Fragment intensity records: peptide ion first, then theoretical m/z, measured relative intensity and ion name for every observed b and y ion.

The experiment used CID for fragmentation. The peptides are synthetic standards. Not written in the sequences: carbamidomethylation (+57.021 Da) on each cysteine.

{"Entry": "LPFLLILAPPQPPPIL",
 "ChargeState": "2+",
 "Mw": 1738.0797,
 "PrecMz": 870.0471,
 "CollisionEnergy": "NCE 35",
 "masses": [1528.950, 1494.908, 1397.855, 1381.882, 1300.803, 1268.798, 1203.750, 1155.714, 1075.691, 1042.630, 978.639, 929.545, 881.586, 858.508, 810.549, 761.456, 697.465, 664.403, 584.381, 536.344, 471.297, 439.292, 358.213, 342.239, 245.186],
 "heights": [0.1, 0.1, 0.2, 0.2, 1.9, 0.4, 77.0, 2.0, 0.3, 4.6, 1.0, 15.1, 51.9, 100.0, 16.1, 1.1, 10.3, 0.3, 5.1, 88.6, 2.6, 12.1, 1.5, 3.1, 0.2],
 "annotation": ["y14", "b14", "b13", "y13", "b12", "y12", "b11", "y11", "b10", "y10", "b9", "y9", "b8", "y8", "b7", "y7", "b6", "y6", "b5", "y5", "b4", "y4", "b3", "y3", "y2"]}

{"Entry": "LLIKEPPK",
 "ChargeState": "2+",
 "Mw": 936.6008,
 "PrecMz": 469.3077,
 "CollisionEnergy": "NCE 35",
 "masses": [824.524, 791.503, 711.440, 694.450, 598.356, 597.397, 412.766, 396.255, 356.224, 347.729, 341.218, 340.259, 299.682, 299.202, 244.166, 235.634, 234.681, 227.175, 147.113],
 "heights": [6.0, 2.8, 100.0, 10.9, 47.7, 49.3, 29.0, 1.3, 37.0, 2.4, 76.0, 7.3, 1.1, 0.1, 8.2, 0.1, 0.1, 33.5, 2.3],
 "annotation": ["y7", "b7", "y6", "b6", "y5", "b5", "y7++", "b7++", "y6++", "b6++", "y3", "b3", "y5++", "b5++", "y2", "y4++", "b4++", "b2", "y1"]}

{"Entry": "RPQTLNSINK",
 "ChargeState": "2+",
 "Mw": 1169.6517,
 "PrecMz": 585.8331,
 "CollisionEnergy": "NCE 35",
 "masses": [1024.553, 1014.558, 917.505, 910.510, 797.426, 789.446, 710.394, 688.399, 596.352, 575.315, 512.780, 507.783, 483.267, 461.272, 459.256, 455.759, 399.217, 382.220, 374.240, 355.701, 298.679, 288.161, 261.156, 254.161],
 "heights": [38.1, 8.0, 1.5, 100.0, 30.4, 2.5, 17.2, 1.5, 7.9, 3.4, 3.7, 1.1, 3.5, 6.3, 1.0, 1.9, 11.3, 3.2, 3.4, 1.0, 0.2, 0.5, 31.9, 4.2],
 "annotation": ["b9", "y9", "y8", "b8", "b7", "y7", "b6", "y6", "b5", "y5", "b9++", "y9++", "b4", "y4", "y8++", "b8++", "b7++", "b3", "y3", "b6++", "b5++", "y5++", "y2", "b2"]}

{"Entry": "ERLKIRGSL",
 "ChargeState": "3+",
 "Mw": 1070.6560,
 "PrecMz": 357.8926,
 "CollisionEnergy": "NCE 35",
 "masses": [786.520, 673.436, 640.414, 545.341, 527.330, 471.814, 470.788, 432.257, 427.272, 399.235, 398.761, 393.763, 286.151, 276.155, 273.174, 264.169, 219.134, 216.632, 200.121, 132.102],
 "heights": [0.1, 1.6, 0.6, 46.1, 28.6, 55.6, 100.0, 29.2, 10.9, 22.3, 22.3, 9.0, 9.1, 2.5, 12.5, 3.7, 4.4, 0.7, 0.2, 17.7],
 "annotation": ["y7", "y6", "b5", "y5", "b4", "y8++", "b8++", "y4", "b7++", "b3", "b6++", "y7++", "b2", "y3", "y5++", "b4++", "y2", "y4++", "b3++", "y1"]}

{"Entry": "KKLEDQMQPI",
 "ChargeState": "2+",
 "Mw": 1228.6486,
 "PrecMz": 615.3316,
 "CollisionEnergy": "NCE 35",
 "masses": [1101.561, 1098.561, 1001.508, 973.466, 873.450, 860.382, 742.409, 731.339, 551.284, 549.784, 501.258, 499.324, 488.254, 437.229, 370.281, 357.213, 257.197, 229.155],
 "heights": [1.8, 0.3, 100.0, 1.7, 12.7, 1.2, 3.6, 1.7, 1.6, 12.7, 10.8, 5.8, 1.3, 0.8, 1.5, 2.7, 1.5, 43.9],
 "annotation": ["y9", "b9", "b8", "y8", "b7", "y7", "b6", "y6", "y9++", "b9++", "b8++", "b4", "y4", "b7++", "b3", "y3", "b2", "y2"]}